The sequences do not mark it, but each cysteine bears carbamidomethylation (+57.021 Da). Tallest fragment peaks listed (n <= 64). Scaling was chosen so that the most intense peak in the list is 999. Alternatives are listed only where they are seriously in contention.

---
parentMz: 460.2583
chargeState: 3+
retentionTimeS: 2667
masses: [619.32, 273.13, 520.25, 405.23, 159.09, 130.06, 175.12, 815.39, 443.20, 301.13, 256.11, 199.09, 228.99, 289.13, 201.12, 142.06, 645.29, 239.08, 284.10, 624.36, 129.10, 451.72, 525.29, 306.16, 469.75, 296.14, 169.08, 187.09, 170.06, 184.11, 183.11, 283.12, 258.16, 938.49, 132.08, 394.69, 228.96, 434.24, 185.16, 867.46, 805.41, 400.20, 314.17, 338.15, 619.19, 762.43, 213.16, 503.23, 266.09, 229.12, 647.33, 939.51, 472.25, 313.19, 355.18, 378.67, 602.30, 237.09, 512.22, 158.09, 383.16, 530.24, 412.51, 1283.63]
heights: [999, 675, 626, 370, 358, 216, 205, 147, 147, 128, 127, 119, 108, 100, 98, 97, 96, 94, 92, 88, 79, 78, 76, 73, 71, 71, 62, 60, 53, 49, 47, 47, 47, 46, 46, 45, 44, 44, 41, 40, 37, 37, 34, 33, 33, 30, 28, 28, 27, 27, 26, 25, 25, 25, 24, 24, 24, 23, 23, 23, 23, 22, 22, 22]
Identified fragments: 158.09 [y1-NH3]; 159.09 [imm W]; 175.12 [y1]; 201.12 [a2]; 229.12 [b2]; 434.24 [y7++]; 469.75 [y8++]; 525.29 [y4]; 624.36 [y5]; 867.46 [y7]; 938.49 [y8]
Top candidate: EVVLAGWVHNVR (highly likely)
Monoisotopic mass: 1377.7517 Da | Error: +1.0 ppm | Share of listed intensity explained: 16% | Measured neutral mass: 1377.753 Da | Order not fixed by the main ion series: E1-V2, V3-L4, G6-W7, H9-V11

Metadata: Conditions of this sample: organism: Metallosphaera javensis; material: whole cells; treatment: none (host monoculture). enzyme=trypsin. Acquired on Orbitrap Exploris 480 with HCD.